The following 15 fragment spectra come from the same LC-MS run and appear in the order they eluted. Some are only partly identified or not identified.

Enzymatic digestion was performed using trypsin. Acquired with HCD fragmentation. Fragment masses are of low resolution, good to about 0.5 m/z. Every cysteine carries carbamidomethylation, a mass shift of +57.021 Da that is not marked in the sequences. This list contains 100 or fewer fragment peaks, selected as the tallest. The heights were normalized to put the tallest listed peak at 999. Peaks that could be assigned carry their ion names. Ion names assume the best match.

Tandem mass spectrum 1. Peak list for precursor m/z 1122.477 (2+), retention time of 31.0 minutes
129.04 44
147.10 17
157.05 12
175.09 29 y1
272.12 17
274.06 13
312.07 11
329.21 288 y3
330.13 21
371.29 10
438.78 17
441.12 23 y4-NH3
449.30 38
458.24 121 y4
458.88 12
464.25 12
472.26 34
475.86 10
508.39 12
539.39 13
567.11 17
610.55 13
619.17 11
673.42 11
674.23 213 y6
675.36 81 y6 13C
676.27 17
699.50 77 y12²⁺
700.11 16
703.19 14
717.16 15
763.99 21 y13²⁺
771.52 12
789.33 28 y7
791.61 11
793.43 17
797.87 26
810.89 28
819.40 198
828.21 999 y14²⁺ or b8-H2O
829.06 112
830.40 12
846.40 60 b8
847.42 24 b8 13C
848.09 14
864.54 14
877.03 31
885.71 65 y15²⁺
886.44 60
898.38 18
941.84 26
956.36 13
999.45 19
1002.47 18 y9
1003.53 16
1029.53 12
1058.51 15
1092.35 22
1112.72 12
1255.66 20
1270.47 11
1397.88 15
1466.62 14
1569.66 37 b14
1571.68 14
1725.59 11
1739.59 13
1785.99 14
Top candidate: GESAEDKEHEEGRDSEEGPR selected as M+1
Probability correct: 99%
Chemical formula: C87H135N29O41 | Matched intensity: 63% | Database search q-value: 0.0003

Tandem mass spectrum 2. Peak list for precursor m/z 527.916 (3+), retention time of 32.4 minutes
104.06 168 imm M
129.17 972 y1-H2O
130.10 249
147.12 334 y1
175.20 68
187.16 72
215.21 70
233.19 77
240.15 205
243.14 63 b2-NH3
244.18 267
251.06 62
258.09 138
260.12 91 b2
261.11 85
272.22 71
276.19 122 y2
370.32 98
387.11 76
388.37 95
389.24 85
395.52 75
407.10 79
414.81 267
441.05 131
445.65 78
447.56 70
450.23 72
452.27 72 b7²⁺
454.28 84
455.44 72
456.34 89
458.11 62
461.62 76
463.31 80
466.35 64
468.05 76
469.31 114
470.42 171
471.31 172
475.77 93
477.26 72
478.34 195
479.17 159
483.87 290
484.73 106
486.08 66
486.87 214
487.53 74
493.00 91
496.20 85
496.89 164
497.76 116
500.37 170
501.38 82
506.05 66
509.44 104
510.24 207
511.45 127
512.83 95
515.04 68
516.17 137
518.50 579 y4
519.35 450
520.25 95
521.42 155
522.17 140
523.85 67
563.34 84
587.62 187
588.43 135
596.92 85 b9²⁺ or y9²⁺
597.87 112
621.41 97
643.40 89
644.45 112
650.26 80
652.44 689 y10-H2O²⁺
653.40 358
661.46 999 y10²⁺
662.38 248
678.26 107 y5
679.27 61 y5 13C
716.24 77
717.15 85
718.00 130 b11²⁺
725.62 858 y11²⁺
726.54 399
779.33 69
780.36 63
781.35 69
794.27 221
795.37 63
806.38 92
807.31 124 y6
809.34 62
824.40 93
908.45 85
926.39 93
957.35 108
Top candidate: MKEQEKECELEK selected as M+1
Probability correct: 99%
Chemical formula: C64H109N17O25S2 | Matched intensity: 35% | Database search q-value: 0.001

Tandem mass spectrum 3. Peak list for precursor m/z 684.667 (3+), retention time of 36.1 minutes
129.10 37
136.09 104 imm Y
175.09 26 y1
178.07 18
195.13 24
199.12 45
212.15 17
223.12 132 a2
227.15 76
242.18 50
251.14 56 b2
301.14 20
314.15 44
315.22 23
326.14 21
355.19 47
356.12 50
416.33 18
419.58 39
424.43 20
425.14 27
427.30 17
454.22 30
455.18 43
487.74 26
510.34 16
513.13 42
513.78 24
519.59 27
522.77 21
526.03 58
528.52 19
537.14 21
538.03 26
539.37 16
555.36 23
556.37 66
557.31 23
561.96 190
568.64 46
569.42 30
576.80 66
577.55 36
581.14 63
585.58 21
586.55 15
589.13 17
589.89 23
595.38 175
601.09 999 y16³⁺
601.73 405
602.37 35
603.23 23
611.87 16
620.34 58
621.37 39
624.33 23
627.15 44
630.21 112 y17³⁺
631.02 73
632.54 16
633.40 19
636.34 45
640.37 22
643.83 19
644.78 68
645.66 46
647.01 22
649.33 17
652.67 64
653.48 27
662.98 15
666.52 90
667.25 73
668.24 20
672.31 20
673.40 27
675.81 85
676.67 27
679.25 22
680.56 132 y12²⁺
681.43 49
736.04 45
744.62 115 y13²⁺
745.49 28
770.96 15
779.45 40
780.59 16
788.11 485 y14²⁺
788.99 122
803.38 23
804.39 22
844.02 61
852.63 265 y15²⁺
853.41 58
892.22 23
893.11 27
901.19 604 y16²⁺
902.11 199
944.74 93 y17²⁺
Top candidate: YSPESQAQSVHHQRPGSR selected as M+1
Probability correct: 99%
Chemical formula: C85H131N31O29 | Matched intensity: 44% | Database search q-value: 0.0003

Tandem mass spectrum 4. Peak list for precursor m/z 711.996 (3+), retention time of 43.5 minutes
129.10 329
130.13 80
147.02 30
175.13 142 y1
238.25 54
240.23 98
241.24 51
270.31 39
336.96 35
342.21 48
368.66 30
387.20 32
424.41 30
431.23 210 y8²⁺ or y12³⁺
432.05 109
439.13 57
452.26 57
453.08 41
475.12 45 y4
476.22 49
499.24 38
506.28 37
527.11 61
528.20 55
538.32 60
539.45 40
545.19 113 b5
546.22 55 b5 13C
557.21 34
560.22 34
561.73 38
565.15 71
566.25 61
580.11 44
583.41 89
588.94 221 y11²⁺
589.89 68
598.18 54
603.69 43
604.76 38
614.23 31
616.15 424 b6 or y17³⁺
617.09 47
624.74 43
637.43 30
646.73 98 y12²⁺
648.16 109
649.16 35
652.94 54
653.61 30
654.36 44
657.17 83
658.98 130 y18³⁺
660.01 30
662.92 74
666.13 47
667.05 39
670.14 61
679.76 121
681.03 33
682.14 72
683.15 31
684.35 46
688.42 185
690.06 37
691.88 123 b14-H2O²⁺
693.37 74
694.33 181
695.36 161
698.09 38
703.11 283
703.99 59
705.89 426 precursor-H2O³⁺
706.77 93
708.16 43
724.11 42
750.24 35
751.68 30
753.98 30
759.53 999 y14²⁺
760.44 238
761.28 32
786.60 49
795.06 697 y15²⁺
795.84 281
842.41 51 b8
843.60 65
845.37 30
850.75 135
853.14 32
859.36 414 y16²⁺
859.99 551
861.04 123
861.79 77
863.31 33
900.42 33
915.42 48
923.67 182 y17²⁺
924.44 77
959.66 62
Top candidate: ASEKEAPEDTVDAGEEGSRR selected as M+1
Probability correct: 99%
Chemical formula: C84H137N27O38 | Matched intensity: 41% | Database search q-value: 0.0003

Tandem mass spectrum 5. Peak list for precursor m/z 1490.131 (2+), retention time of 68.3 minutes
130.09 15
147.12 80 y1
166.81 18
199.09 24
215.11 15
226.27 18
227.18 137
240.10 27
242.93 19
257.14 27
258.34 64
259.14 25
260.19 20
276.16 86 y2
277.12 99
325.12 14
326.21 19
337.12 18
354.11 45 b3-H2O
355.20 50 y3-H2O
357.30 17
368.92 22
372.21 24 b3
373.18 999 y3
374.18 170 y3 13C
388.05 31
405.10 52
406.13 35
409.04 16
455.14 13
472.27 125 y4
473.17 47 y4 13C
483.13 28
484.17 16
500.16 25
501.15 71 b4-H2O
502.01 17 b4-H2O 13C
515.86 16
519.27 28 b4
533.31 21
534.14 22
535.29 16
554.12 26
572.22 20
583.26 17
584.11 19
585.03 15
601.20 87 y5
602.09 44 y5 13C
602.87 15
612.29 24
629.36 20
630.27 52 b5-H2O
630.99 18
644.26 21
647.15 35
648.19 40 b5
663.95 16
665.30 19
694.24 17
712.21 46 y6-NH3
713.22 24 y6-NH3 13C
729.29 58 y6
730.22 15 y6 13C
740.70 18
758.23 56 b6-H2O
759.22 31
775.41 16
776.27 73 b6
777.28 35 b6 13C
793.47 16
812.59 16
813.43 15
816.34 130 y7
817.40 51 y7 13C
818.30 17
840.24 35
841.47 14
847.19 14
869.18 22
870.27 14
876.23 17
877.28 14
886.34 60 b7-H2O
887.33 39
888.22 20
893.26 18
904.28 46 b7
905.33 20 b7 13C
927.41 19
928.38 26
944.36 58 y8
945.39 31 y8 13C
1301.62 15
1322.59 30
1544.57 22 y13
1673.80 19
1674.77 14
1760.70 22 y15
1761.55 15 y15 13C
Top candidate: ELEM(ox)EQQNEASEENNDQQSQEVPEK selected as M+1
Probability correct: 98%
Chemical formula: C117H184N34O55S | Matched intensity: 63% | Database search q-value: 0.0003

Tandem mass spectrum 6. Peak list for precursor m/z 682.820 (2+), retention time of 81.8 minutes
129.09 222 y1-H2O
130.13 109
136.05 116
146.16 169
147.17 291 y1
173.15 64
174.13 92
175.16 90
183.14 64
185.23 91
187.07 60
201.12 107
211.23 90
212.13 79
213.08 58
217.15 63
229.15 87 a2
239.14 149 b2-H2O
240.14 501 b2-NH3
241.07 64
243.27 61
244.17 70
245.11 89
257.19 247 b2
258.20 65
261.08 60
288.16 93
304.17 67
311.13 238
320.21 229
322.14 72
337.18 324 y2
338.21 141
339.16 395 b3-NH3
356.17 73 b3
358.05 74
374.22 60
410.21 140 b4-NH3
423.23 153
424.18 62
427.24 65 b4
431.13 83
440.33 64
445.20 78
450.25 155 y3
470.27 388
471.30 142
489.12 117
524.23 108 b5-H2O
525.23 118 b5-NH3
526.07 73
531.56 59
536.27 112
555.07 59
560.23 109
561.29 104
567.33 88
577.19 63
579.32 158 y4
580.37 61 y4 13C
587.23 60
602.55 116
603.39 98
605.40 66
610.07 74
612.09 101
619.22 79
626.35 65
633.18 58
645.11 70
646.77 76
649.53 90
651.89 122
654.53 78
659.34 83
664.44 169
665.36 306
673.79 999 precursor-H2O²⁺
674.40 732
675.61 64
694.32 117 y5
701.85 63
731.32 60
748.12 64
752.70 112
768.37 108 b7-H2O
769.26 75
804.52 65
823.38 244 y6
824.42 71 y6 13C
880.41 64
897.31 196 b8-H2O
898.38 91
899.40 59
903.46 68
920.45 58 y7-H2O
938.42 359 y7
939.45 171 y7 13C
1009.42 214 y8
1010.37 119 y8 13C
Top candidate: QQVADEDEIW(kyn)K
Probability correct: 90%
Chemical formula: C58H89N15O23 | Matched intensity: 43% | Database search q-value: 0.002

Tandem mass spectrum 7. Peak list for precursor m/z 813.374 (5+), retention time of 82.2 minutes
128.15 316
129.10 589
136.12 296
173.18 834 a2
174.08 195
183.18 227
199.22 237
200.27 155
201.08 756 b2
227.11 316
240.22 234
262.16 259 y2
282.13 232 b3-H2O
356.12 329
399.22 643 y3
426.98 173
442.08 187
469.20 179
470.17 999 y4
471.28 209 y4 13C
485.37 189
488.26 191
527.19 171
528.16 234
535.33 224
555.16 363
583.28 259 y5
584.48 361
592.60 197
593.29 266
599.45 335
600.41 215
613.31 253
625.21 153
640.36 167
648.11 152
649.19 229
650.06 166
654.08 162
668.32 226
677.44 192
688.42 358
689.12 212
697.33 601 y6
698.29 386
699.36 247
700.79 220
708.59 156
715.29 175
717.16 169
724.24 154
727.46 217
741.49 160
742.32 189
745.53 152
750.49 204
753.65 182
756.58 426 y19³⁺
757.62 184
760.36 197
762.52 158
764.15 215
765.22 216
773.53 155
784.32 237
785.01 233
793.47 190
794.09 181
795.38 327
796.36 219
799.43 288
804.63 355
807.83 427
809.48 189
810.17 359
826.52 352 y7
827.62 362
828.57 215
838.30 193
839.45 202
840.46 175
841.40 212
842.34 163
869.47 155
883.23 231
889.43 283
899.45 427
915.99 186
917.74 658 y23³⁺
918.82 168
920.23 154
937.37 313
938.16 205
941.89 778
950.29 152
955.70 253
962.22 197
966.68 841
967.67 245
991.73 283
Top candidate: VTVSSDHEEVDNPEEKPEEEKEEVIDDQENLAHSR selected as M+1
Probability correct: 95%
Chemical formula: C167H261N47O71 | Matched intensity: 22% | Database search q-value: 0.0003

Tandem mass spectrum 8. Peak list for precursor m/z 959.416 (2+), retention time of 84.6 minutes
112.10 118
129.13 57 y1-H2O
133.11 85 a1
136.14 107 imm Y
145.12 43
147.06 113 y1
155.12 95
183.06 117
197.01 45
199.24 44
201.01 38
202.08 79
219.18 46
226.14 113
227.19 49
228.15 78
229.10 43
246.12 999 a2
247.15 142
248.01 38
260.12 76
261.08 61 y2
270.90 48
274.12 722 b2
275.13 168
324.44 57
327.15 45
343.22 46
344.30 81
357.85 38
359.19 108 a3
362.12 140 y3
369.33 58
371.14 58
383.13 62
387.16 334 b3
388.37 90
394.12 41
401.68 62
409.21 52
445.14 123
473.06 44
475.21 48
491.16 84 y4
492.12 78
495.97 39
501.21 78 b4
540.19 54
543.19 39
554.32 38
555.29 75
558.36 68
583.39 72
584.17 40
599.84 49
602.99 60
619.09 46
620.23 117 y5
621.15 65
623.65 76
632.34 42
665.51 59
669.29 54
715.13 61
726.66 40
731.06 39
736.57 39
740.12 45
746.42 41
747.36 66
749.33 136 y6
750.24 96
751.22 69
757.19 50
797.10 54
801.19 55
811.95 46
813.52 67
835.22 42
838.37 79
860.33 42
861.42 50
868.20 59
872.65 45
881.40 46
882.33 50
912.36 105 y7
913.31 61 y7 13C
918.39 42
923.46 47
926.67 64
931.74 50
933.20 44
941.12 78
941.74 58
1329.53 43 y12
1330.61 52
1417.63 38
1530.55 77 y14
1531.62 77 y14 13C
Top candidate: CLINSGN(deam)GSTYEEETNK selected as M+1
Probability correct: 90%
Chemical formula: C77H121N21O34S | Matched intensity: 42%

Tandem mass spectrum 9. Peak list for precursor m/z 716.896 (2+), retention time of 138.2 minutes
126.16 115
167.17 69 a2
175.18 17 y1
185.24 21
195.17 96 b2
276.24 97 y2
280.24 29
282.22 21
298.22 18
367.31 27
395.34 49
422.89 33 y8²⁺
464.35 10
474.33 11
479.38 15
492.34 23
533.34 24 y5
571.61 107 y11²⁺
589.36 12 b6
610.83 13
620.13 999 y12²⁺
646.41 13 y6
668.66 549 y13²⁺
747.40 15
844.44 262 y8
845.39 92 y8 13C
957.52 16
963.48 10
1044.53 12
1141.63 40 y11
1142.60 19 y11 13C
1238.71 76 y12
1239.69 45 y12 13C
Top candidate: PPPPSLPTIGAETR
Probability correct: 99%
Chemical formula: C64H105N17O20 | Matched intensity: 86% | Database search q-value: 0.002

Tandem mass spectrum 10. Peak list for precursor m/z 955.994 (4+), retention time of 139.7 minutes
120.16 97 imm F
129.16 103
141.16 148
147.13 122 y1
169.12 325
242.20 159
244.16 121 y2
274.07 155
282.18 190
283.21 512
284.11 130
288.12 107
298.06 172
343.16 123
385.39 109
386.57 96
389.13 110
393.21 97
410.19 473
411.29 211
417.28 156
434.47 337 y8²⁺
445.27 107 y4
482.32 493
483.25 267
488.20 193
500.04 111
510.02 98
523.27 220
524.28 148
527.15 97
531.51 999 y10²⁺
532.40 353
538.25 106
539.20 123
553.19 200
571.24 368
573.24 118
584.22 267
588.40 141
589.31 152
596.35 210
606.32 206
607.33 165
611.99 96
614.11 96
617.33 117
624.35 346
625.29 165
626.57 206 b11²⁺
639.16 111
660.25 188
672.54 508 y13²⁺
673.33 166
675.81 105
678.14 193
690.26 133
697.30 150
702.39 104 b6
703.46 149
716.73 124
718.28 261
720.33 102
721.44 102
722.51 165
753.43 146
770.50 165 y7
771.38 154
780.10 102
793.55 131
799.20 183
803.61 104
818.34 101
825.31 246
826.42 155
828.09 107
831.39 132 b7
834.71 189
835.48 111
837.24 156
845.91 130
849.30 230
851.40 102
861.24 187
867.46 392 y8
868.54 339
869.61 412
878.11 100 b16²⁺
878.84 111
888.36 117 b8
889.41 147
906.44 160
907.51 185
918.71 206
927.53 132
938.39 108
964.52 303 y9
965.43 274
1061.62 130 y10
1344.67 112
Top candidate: KPSLLYEGFESPTM(ox)ASVPALQLTPANPPPPEVSNPK selected as M+1
Probability correct: 95%
Chemical formula: C173H271N41O54S | Matched intensity: 21% | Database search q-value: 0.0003

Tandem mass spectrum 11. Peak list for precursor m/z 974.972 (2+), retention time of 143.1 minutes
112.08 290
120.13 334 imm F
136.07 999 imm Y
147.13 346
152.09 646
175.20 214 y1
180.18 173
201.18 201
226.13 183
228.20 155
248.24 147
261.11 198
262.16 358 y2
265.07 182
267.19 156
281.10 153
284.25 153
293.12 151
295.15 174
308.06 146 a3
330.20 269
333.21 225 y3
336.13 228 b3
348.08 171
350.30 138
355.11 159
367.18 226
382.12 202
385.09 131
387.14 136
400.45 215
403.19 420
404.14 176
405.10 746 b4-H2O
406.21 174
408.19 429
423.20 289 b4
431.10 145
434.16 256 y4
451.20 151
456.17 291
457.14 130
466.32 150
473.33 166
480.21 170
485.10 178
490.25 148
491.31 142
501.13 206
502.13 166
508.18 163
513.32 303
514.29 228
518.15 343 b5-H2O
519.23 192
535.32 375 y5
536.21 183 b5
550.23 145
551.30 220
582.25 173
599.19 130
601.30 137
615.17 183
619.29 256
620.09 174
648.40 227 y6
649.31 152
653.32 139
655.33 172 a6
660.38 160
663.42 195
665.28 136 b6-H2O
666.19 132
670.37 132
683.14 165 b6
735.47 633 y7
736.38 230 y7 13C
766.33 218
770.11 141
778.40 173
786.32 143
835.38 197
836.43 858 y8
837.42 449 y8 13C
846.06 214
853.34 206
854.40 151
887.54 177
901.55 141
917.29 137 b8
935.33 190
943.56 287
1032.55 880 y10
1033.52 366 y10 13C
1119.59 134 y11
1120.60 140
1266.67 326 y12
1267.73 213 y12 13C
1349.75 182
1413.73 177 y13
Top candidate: N(deam)GYSLM(ox)FSPVTSLTTASR
Probability correct: 95%
Chemical formula: C84H133N21O30S | Matched intensity: 41% | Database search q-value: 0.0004

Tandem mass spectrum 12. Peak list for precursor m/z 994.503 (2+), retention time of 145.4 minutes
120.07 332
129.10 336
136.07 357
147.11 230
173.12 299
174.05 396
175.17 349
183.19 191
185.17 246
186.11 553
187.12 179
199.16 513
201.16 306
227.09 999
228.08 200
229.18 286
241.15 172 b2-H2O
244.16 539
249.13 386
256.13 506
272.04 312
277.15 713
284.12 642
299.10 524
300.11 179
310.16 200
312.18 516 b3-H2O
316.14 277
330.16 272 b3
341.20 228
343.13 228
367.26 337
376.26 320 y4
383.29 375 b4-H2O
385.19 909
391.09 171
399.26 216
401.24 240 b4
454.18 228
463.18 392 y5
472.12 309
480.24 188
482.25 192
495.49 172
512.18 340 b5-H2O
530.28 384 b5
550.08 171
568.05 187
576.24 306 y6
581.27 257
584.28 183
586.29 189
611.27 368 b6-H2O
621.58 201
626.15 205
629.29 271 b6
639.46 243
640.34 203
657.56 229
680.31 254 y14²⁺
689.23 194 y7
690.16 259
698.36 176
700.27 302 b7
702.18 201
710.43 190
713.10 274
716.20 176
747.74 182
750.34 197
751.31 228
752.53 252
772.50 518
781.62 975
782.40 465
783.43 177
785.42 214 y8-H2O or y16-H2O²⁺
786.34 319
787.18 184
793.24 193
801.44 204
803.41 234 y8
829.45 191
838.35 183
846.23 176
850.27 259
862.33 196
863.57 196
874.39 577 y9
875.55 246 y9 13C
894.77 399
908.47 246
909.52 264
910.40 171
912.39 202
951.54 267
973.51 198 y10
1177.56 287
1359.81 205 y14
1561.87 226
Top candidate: EEAAEVASLDVANIISGSGR
Probability correct: 99%
Chemical formula: C82H138N24O33 | Matched intensity: 21% | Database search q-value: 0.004

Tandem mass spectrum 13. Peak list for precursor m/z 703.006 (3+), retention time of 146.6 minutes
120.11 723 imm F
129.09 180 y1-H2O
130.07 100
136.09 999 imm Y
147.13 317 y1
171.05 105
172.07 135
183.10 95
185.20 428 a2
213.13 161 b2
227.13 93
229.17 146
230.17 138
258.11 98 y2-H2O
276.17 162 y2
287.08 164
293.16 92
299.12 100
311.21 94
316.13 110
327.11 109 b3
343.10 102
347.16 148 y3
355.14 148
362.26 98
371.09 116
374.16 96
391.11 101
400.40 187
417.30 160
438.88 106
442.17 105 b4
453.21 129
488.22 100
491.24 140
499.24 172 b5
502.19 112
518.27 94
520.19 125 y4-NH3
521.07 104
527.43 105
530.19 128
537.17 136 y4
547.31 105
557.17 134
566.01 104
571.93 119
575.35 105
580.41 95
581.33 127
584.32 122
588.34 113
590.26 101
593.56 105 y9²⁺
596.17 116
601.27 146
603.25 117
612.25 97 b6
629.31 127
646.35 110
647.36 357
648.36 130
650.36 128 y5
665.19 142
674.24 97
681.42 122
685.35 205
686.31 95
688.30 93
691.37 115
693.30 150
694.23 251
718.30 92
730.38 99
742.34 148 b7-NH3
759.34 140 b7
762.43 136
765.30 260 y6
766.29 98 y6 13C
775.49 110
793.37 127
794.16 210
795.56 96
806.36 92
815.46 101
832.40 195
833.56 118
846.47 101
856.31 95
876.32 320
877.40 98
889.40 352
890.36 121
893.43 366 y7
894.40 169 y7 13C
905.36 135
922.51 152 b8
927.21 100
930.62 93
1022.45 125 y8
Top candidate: VINDGLFYYEQDLW(kyn)AEK
Probability correct: 90%
Chemical formula: C98H139N21O31 | Matched intensity: 37% | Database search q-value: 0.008

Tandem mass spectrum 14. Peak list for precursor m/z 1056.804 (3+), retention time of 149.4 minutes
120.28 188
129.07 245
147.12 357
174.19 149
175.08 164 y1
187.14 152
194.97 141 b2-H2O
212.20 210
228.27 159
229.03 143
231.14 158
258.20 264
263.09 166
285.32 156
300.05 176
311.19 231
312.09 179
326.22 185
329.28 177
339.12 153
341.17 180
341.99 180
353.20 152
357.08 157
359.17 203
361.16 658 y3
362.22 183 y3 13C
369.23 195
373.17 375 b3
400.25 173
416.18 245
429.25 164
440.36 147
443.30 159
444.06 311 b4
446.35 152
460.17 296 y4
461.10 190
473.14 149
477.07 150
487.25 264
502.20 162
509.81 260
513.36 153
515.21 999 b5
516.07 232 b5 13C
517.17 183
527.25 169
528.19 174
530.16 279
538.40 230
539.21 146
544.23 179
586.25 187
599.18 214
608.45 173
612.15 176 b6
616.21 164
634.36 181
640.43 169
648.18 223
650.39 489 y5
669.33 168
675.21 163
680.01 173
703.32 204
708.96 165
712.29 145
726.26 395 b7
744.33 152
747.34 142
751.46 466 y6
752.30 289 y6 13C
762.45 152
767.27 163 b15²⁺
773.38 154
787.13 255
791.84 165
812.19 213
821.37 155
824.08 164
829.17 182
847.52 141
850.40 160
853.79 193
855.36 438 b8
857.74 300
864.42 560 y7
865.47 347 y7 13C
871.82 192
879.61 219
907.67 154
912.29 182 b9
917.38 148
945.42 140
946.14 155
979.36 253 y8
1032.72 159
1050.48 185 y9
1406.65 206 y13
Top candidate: DPCAAPNEGFCSAGVQTEAGVADLTW(kyn)VGER
Probability correct: 90%
Chemical formula: C132H202N38O49S2 | Matched intensity: 34% | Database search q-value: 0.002

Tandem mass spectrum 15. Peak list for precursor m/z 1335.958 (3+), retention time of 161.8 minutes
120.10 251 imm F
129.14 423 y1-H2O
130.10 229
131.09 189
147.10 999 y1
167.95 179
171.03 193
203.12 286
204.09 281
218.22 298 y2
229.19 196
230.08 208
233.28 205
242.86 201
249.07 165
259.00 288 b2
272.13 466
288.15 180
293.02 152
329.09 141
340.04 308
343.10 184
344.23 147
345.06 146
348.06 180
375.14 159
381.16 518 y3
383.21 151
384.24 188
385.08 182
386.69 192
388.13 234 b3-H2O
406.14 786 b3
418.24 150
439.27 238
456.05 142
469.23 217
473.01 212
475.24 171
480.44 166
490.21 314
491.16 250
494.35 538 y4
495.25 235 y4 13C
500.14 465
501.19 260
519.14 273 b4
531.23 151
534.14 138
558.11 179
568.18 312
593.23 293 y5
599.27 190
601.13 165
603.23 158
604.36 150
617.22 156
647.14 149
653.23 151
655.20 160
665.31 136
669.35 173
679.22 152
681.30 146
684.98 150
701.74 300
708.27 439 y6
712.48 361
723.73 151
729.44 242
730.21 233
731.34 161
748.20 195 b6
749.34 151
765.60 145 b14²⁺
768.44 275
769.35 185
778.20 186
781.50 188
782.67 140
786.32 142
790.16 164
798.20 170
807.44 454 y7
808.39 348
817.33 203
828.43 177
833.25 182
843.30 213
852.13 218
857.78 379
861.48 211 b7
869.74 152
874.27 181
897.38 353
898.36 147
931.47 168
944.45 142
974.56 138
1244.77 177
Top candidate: EEFINDISGGKPLEVEMAGIEYM(ox)NDDPGMVDVLYAK selected as M+1
Probability correct: 45%
Runners-up: EEFINDISGGKPLEVEM(ox)AGIEYMNDDPGMVDVLYAK selected as M+1 (confidence 25%); EEFINDISGGKPLEVEMAGIEYMNDDPGM(ox)VDVLYAK selected as M+1 (confidence 15%)
The site of the modification is ambiguous.